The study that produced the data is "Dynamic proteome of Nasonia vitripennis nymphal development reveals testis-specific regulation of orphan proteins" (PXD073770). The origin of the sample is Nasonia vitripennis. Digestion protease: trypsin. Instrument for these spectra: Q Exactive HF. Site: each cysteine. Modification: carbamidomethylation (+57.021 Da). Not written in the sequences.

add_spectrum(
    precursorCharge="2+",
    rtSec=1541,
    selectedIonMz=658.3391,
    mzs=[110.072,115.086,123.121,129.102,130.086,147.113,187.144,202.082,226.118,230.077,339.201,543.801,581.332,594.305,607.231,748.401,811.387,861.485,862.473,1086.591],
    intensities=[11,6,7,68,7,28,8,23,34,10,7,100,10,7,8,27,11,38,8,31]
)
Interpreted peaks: 129.10 -> y1-H2O; 130.09 -> y1-NH3; 147.11 -> y1; 202.08 -> a2; 226.12 -> int PQ; 230.08 -> b2; 339.20 -> int PQI; 543.80 -> y9++; 748.40 -> y6; 861.49 -> y7; 1086.59 -> y9
Call: NDPQIEACIKK
Estimated confidence: probable
PTMs: only the fixed ones | Calculated monoisotopic mass: 1314.6602 Da | Mass error: +2.6 ppm | Explained intensity: 83% | Backbone bonds with an ion: 4 of 10 | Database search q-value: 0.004 | Order not shown by the fragments: N1-D2, P3-Q4, E6-K10